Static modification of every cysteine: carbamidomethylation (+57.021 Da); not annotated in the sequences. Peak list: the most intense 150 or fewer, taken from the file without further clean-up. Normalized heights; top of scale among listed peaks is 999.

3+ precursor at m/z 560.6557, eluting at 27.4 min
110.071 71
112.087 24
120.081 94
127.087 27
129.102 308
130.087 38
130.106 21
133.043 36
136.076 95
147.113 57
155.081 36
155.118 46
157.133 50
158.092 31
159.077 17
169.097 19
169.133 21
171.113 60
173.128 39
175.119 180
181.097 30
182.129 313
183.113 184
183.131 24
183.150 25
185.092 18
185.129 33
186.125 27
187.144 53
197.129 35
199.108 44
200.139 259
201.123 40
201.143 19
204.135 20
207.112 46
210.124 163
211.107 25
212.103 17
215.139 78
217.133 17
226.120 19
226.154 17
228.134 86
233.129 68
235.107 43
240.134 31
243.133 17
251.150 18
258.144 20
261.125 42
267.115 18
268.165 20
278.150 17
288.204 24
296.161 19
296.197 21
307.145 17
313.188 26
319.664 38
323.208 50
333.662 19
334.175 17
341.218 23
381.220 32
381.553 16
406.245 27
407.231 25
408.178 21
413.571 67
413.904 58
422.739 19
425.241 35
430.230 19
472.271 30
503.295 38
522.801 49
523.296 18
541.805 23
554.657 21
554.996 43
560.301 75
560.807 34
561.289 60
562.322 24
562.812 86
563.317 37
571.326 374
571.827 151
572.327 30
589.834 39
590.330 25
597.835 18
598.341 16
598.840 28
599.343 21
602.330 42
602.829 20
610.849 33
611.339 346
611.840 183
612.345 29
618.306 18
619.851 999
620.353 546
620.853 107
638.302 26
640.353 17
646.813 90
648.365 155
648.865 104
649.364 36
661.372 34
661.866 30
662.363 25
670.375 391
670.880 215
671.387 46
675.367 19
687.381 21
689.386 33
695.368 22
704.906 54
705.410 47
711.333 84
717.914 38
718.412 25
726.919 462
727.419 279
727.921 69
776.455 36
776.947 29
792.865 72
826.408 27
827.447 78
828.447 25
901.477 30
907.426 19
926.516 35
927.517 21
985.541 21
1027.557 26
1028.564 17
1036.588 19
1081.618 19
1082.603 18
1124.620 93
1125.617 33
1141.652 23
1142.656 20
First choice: QVITPPTVGQRSQLR [99%]
Mods: none; Formula: C72H126N24O22; Calculated monoisotopic mass: 1678.9479 Da; Mass error: -1.5 ppm; Intensity explained: 65%; Bond coverage: 11 of 14; Stretches of unproven order: G9-R11, S12-Q13
Identified fragments: 112.087 is Imm-R-17, 158.092 is y1-17, 171.113 is int(TP-28), 173.128 is int(TV-28), 175.119 is y1, 181.097 is int(TP-18), 183.113 is int(TV-18), 187.144 is int(IT-28), 197.129 is int(IT-18), 199.108 is int(TP), 200.139 is a2, 201.123 is int(TV), 201.143 is a2 13C, 210.124 is b2-18, 211.107 is b2-17, 215.139 is int(IT), 228.134 is b2, 240.134 is int(TVG-18), 258.144 is int(TVG), 278.150 is int(TPP-18), 288.204 is y2, 296.161 is int(TPP), 323.208 is b3-18, 341.218 is b3, 422.739 is y7(2+), 425.241 is b4-17, 472.271 is y8(2+), 503.295 is y4, 522.801 is y9(2+), 554.657 is precursor-18(3+), 562.322 is y10-18(2+), 562.812 is y10-17(2+), 563.317 is y10-17(2+) 13C, 571.326 is y10(2+), 571.827 is y10(2+) 13C, 572.327 is y10(2+) 13C2, 610.849 is y11-18(2+), 611.339 is y11-17(2+), 611.840 is y11-17(2+) 13C, 612.345 is y11-17(2+) 13C2, 619.851 is y11(2+), 620.353 is y11(2+) 13C, 620.853 is y11(2+) 13C2, 661.372 is y12-18(2+), 661.866 is y12-17(2+), 662.363 is y12-17(2+) 13C, 670.375 is y12(2+), 670.880 is y12(2+) 13C, 671.387 is y12(2+) 13C2, 717.914 is y13-18(2+), 718.412 is y13-18(2+) 13C, 726.919 is y13(2+), 727.419 is y13(2+) 13C, 727.921 is y13(2+) 13C2, 776.455 is y14(2+), 827.447 is y7-17, 828.447 is y7-17 13C, 926.516 is y8-17, 927.517 is y8-17 13C, 1027.557 is y9-17, 1028.564 is y9-17 13C, 1124.620 is y10-17, 1125.617 is y10-17 13C, 1141.652 is y10, 1142.656 is y10 13C

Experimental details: Method used for fragmentation: HCD. The peptides are synthetic standards.